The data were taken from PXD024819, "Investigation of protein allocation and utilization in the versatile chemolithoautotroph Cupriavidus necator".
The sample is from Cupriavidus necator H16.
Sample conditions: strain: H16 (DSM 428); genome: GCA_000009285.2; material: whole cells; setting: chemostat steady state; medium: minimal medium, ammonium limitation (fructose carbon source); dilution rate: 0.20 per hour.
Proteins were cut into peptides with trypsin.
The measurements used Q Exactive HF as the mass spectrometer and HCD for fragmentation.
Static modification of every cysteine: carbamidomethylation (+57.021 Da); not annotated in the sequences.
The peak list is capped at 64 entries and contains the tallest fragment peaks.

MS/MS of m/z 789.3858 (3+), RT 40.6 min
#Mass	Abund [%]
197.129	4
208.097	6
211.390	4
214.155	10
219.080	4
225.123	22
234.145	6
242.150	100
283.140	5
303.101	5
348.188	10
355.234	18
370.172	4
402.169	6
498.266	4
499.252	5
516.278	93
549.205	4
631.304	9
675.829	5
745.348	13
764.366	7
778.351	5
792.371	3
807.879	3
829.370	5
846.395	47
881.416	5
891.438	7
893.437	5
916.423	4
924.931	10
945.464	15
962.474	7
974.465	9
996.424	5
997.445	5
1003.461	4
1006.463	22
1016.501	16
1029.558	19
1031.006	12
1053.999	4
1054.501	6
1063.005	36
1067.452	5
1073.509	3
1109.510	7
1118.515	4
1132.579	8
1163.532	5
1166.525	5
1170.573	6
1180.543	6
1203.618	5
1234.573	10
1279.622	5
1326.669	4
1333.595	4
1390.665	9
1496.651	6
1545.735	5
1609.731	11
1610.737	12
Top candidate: IQIYSFSHGVAM[Oxidation]AVTNDPANSK, probability 99%
Formula: C103H160N28O34S
Theoretical neutral mass: 2365.1372 Da
Precursor mass error: -0.7 ppm
Intensity explained: 78%
Backbone bonds with an ion: 18 of 21
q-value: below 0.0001
Species: Cupriavidus necator
Neutral mass: 2365.136 Da
Order taken from the database: I1-Q2, G9-V10, S21-K22
Assigned peaks: 214.155 -> a2, 219.080 -> internal-AM[Oxidation], 225.123 -> b2-17, 234.145 -> y2, 242.150 -> b2, 283.140 -> internal-PAN, 348.188 -> y3, 355.234 -> b3, 370.172 -> internal-PANS, 498.266 -> y5-18, 499.252 -> y5-17, 516.278 -> y5, 631.304 -> y6, 675.829 -> b12^2, 745.348 -> y7, 764.366 -> y15^2, 807.879 -> y16^2, 829.370 -> y8-17, 846.395 -> y8, 881.416 -> y17^2, 916.423 -> y18-17^2, 924.931 -> y18^2, 945.464 -> y9, 974.465 -> b18^2, 1006.463 -> y19^2, 1016.501 -> y10, 1031.006 -> y20-64^2, 1053.999 -> y20-18^2, 1054.501 -> y20-17^2, 1063.005 -> y20^2, 1118.515 -> y21-17^2, 1132.579 -> b10, 1163.532 -> y11, 1170.573 -> y12-64, 1203.618 -> b11, 1234.573 -> y12, 1326.669 -> y14-64, 1390.665 -> y14